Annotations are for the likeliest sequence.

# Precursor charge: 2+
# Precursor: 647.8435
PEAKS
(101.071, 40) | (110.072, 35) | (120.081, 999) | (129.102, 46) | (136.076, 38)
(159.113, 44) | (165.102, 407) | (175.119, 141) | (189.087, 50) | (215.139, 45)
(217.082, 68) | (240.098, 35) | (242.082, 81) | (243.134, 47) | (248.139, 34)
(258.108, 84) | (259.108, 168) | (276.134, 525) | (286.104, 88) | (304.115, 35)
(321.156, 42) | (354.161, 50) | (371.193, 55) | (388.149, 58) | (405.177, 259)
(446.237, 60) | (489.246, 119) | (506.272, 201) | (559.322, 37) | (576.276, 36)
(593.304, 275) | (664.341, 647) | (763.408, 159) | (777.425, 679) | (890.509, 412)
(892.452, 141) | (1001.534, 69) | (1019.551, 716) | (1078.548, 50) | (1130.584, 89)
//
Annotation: 175.119 = y1 +R, 506.272 = y4 +PAY, 593.304 = y5 +S, 664.341 = y6 +A, 777.425 = y7 +L, 890.509 = y8 +L, 1019.551 = y9 +E, 276.134 = b2 +FQ, 405.177 = b3 +E, 321.156 = y2-NH3, 489.246 = y4-NH3, 576.276 = y5-NH3, 1001.534 = y9-H2O, 1130.584 = y10-NH3, 259.108 = b2-NH3, 388.149 = b3-NH3, 248.139 = a2, 215.139 = internal EL-CO, 240.098 = internal QE-H2O, 243.134 = internal EL, 258.108 = internal QE, 371.193 = internal QEL, 101.071 = immonium Q, 120.081 = immonium F, 136.076 = immonium Y
Matches:
1) FQELLASPAYR | 99%
Modifications: none | Calculated mass: 1293.6717 Da | Error: +0.5 ppm | Share of listed intensity explained: 81% | Backbone bonds with an ion: 7 of 10

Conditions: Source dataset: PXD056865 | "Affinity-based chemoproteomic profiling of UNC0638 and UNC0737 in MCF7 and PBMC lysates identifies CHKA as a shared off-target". The sample was prepared from Homo sapiens. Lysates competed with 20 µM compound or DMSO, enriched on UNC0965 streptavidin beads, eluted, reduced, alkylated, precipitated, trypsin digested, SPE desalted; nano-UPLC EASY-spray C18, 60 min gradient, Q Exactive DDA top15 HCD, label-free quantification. The sample: strain: MCF7; material: whole cell lysate; extract: affinity pull-down on immobilised UNC0965 (biotinylated UNC0638). The proteins had been digested by trypsin. Recorded on Q Exactive. The peak lists were processed by MaxQuant, which moves fragments of known charge to their 1+ m/z.